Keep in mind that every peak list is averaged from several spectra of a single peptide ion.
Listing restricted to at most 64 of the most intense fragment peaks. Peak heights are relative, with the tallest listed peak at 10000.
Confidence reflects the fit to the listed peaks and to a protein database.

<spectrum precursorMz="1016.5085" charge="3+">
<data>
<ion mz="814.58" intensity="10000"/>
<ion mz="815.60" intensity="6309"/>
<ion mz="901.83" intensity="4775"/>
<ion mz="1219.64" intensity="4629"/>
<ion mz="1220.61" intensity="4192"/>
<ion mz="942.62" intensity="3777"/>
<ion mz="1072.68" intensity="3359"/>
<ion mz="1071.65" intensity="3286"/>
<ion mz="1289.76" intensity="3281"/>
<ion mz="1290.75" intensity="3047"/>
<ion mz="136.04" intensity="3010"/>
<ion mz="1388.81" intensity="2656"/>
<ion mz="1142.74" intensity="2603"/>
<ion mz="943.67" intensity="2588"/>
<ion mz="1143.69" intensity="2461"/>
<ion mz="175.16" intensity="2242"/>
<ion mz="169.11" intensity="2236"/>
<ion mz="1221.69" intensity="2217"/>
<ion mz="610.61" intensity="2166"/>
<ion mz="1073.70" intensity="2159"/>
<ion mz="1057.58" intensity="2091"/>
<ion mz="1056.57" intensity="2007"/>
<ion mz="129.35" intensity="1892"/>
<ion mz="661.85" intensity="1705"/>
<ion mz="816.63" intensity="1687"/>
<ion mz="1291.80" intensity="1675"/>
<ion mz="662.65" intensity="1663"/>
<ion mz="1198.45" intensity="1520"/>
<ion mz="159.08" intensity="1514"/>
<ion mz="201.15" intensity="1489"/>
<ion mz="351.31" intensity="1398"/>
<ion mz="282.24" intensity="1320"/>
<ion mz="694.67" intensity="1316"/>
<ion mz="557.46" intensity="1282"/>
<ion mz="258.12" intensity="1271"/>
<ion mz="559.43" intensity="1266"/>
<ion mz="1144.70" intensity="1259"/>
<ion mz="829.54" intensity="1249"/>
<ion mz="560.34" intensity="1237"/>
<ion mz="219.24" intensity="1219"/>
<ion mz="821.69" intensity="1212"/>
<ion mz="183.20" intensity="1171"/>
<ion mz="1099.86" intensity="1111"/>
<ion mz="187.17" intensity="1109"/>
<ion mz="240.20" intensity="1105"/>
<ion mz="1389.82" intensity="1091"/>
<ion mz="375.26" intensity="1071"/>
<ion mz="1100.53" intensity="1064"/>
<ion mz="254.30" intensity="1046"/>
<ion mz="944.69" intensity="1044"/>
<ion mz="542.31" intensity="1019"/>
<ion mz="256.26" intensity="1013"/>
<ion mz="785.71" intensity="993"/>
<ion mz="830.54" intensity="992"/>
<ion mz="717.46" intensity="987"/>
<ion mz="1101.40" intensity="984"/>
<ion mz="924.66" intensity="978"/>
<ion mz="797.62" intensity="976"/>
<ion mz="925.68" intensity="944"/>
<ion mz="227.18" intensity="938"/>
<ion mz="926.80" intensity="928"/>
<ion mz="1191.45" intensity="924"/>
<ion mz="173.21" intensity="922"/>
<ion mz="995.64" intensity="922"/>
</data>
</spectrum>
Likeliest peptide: HTFSSPGDLNYPAISAVFAEQ[+0.9840]PSAALTVR (prob. 60%); or HTFSSPGDLN[+0.9840]YPAISAVFAEQPSAALTVR (prob. 40%)
Peak identities (best match): 136.04 immonium Y | 175.16 y1+ | 256.26 y2-H2O+ | 375.26 y3+ | 542.31 b5-H2O+ | 559.43 y5+ | 610.61 b11++ | 694.67 b13++ | 717.46 y7+ | 785.71 b15-H2O++ | 814.58 y8+ | 815.60 y8+ isotope | 829.54 b8+ | 942.62 b9+ | 1056.57 b10+ | 1072.68 y10+ | 1073.70 y10+ isotope | 1143.69 y11+ | 1144.70 y11+ isotope | 1219.64 b11+ | 1220.61 b11+ isotope | 1290.75 y12+ | 1291.80 y12+ isotope | 1389.82 y13+

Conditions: The biological source of the sample is Zea mays. The fragmentation method was HCD. Fragment tolerance: 0.5 m/z.